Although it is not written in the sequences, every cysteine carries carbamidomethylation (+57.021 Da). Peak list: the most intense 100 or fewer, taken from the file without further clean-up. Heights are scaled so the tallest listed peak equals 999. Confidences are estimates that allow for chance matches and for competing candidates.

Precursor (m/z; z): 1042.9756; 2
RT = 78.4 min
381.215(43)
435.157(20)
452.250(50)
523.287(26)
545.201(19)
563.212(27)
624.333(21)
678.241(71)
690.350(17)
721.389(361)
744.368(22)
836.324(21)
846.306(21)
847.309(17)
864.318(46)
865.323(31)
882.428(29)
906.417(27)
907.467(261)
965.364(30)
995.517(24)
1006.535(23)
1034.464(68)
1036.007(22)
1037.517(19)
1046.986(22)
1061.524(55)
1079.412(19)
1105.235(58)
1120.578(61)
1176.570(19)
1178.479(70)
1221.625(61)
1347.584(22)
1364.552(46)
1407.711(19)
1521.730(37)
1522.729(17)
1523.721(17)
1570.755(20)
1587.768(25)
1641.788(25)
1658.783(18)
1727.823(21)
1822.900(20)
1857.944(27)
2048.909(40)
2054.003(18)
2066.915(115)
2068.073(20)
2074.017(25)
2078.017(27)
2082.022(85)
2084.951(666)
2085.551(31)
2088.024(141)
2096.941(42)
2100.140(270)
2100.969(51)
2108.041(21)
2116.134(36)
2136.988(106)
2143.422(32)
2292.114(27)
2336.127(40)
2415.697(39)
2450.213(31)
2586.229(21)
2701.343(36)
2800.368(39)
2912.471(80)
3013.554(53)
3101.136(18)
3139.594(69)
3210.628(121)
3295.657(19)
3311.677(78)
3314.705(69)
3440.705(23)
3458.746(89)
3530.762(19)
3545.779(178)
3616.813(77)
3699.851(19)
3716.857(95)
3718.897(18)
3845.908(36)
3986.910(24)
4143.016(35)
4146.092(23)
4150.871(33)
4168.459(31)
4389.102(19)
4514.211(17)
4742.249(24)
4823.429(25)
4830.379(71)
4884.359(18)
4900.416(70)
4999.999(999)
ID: MSTDQDWTNVWPAATSFK
Reliability: 0.98
Modifications: none
Chemical formula: C93H133N23O30S
Calculated monoisotopic mass: 2083.9309 Da
Error: +2.7 ppm
Explained intensity: 32%
Backbone bonds with an ion: 10 of 17
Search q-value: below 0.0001
Protein match: Small ribosomal subunit protein mS35 mitochondrial conserved domain-containing protein (EDS130_LOCUS23687, A0A814U3H1)
Observed mass: 2083.937 Da
Ion assignments: 381.215 -> y3 | 624.333 -> y6 | 721.389 -> y7 | 907.467 -> y8 | 1006.535 -> y9 | 1120.578 -> y10 | 1221.625 -> y11 | 1407.711 -> y12 | 435.157 -> b4 | 563.212 -> b5 | 678.241 -> b6 | 864.318 -> b7 | 965.364 -> b8 | 1079.412 -> b9 | 1178.479 -> b10 | 1364.552 -> b11 | 545.201 -> b5-H2O | 846.306 -> b7-H2O | 836.324 -> a7 | 1034.464 -> precursor-NH3 2+ | 2084.951 -> precursor | 847.309 -> b7-H2O iso1 | 865.323 -> b7 iso1

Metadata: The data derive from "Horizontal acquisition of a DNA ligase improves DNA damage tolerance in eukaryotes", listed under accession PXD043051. This sample is of Adineta vaga origin. The sample: material: whole animal soluble protein extract. Proteins were cut into peptides with trypsin. The spectra were recorded on timsTOF Pro.